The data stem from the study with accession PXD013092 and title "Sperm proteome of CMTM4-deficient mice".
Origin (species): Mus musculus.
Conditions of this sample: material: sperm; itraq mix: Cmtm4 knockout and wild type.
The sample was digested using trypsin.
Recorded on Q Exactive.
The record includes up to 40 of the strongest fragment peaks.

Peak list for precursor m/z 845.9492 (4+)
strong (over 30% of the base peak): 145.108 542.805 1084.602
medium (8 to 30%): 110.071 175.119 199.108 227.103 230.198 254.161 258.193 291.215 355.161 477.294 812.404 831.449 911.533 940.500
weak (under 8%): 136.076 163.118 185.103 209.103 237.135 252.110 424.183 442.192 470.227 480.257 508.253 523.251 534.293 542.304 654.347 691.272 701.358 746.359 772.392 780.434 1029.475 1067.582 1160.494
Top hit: (itraq4)-IPEQSVLLLHAC(cam)AHNPTGVDPRPEQWK(itraq4)
Match probability: 60%
Precursor neutral mass: 3379.768 Da
Peak labels:
- 542.81: y7++
- 1084.60: y7
- 145.11: cleaved tag
- 110.07: Imm-H
- 355.16: internal-PEQ
- 831.45: y5
- 291.22: y1
- 254.16: internal-PR
- 227.10: internal-PE
- 230.20: a1
- 258.19: b1
- 199.11: internal-PT
- 477.29: y2
- 911.53: b7
- 480.26: internal-PRPE
- 442.19: internal-PEQS
- 252.11: internal-HN
- 654.35: internal-PEQSVL
- 780.43: b6-H2O
- 470.23: internal-PTGVD
- 1067.58: y7-NH3
- 209.10: internal-HA
- 534.29: y7-NH3++